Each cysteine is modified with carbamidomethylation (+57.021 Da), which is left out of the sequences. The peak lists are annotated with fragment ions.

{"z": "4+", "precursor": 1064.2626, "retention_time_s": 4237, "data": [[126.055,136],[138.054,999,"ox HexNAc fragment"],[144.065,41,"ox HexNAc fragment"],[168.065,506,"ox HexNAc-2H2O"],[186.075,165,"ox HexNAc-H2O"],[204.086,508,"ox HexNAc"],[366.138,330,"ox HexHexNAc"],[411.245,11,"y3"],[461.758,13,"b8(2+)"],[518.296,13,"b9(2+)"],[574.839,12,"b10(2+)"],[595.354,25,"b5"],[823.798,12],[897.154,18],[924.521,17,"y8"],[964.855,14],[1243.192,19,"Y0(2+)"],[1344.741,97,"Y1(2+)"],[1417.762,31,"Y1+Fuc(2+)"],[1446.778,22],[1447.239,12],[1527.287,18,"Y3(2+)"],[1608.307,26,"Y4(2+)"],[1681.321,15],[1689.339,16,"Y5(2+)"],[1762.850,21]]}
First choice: LLRPDQQAIILAN[Glycan:HexNAc4Hex5Fuc1]DSAILEVHR
Posterior probability: 90%
PTMs: an N-glycan of composition HexNAc4Hex5Fuc1 on N13 | Monoisotopic mass: 4253.0208 Da | Bond coverage: 6 of 21 | Source protein: Sperm acrosome membrane-associated protein 1 (SPACA1, Q2YDG7) | Organism: Bos taurus | Precursor neutral mass: 4253.021 Da | Residues whose order the peaks leave open: L1-D5, Q6-A8, L11-D14, S15-E19, V20-R22

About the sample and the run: The sample comes from Bos taurus. Sample details: strain: Sahiwal; material: spermatozoa. Digestion was done with trypsin. MS instrument: maXis.